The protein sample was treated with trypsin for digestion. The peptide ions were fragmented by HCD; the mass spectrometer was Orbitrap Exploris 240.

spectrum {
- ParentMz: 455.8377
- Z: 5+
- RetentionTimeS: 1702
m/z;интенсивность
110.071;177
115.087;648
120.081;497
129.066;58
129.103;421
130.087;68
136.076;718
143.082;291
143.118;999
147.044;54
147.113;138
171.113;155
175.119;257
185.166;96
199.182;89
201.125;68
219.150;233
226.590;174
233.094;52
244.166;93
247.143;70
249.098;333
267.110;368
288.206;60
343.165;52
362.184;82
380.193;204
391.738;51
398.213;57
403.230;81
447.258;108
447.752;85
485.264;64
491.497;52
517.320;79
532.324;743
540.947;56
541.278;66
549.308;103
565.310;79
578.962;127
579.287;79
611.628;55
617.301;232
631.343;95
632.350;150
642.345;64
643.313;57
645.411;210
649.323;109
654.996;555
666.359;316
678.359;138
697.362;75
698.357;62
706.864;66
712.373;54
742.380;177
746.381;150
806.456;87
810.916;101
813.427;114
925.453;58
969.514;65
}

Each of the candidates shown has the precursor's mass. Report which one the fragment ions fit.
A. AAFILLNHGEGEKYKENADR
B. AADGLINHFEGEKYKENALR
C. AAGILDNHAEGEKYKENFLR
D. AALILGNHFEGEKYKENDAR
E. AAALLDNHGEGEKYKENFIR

Answer: C, AAGILDNHAEGEKYKENFLR. For the b and y ions, the match counts are 3 for A, 7 for B, 17 for C, 2 for D and 10 for E.

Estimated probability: 99%
Assignments:
110.071 immonium H
115.087 a2
120.081 immonium F
129.066 int(AG)
136.076 immonium Y
143.082 b2
143.118 int(GI-CO)
171.113 int(GI)
175.119 y1
288.206 y2
343.165 int(LDN)
485.264 y7 2+
540.947 y13 3+
541.278 y13 3+ isotope
549.308 y4
578.962 y14 3+
617.301 y15 3+
642.345 y10 2+
654.996 y16 3+
678.359 y5
698.357 y11-NH3 2+
706.864 y11 2+
742.380 y12 2+
806.456 y6
810.916 y13 2+
925.453 y15 2+
969.514 y7